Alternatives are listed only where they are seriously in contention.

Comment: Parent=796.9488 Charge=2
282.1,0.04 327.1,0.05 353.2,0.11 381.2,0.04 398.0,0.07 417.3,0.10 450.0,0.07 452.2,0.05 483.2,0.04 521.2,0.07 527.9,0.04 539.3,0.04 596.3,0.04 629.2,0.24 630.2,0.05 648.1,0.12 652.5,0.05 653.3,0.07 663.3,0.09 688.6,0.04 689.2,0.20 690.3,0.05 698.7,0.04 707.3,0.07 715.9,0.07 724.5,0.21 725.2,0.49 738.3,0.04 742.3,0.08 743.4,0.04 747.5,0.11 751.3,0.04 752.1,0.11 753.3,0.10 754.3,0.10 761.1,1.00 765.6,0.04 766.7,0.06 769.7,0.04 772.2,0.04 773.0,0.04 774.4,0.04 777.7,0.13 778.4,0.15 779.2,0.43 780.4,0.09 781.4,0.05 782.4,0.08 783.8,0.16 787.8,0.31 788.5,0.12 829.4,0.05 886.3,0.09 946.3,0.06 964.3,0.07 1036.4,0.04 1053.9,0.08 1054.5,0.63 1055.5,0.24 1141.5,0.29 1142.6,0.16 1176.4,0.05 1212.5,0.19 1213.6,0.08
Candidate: VPALASPAGSLPDHVR[Label:13C(6)]
Chance of being right: 0.99
Modified residues: a heavy SILAC label on R16
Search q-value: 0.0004
Order not fixed by the main ion series: P7-A8, P12-D13, H14-R16
Ions assigned:
1054.5	y10
725.2	y6-NH3
787.8	precursor-H2O²⁺
1141.5	y11
629.2	y5
1055.5	y10 M+1
724.5	y6-H2O
689.2	b8-H2O
1212.5	y12
1142.6	y11 M+1
747.5	y15²⁺
353.2	a4
417.3	y3
886.3	y8
663.3	y13²⁺
742.3	y6
1213.6	y12 M+1
521.2	b6-H2O
707.3	b8
964.3	b11
946.3	b11-H2O
452.2	b5
829.4	y7
690.3	b8-H2O M+1
1176.4	b13
630.2	y5 M+1
743.4	y6 M+1
527.9	y10²⁺
1036.4	y10-H2O
539.3	b6
698.7	y14²⁺
381.2	b4

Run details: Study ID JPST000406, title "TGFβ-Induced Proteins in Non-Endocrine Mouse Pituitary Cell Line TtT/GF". Taxonomy: Mus musculus. Recorded for this sample: strain: TtT/GF; material: cultured cells; silac mix: vehicle (light) and SB431542 TGFβ receptor I inhibitor (heavy); fraction: fraction 16. The peptides come from proteins digested with trypsin. Instrument used: LTQ Orbitrap. Fragment masses are of low resolution, good to about 0.5 m/z.